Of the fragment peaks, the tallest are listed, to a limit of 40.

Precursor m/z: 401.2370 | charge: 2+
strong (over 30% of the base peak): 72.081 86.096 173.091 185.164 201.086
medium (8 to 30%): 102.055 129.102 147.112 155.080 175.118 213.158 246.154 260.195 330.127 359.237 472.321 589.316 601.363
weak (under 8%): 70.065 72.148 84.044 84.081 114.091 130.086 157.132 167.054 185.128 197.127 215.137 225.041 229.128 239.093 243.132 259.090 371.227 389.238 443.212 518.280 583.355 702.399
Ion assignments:
| m/z | ion |
|---|---|
| 147.112 | y1 |
| 260.195 | y2 |
| 389.238 | y3 |
| 518.280 | y4 |
| 589.316 | y5 |
| 702.399 | y6 |
| 213.158 | b2 |
| 129.102 | y1-H2O |
| 130.086 | y1-NH3 |
| 371.227 | y3-H2O |
| 185.164 | a2 |
| 157.132 | internal-LA-CO |
| 173.091 | internal-AE-CO |
| 185.128 | internal-LA |
| 201.086 | internal-AE |
| 215.137 | internal-EI-CO |
| 243.132 | internal-EI |
| 259.090 | internal-EE |
| 330.127 | internal-AEE |
| 443.212 | internal-LAEE |
| 72.081 | imm. V |
| 84.044 | imm. E-H2O |
| 84.081 | imm. K-NH3 |
| 86.096 | imm. L/I |
| 102.055 | imm. E |
Suggested sequence: VLAEEIK
Certainty: 0.99
Elemental formula: C36H64N8O12
Calculated monoisotopic mass: 800.4644 Da
Explained intensity: 79%
Protein's organism: Nitrospira moscoviensis

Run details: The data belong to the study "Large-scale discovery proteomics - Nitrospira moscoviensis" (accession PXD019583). Species: Nitrospira moscoviensis. Sample details: run type: fraction series; strain: M-1; genome: NZ_CP011801.1; material: cells; medium: NOB mineral salts medium with nitrite; setting: membrane bioreactor, steady state; extract: soluble protein fraction, high pH reversed-phase fractionated; fraction: high pH fraction 1. The protease here was trypsin. The instrument was Q Exactive.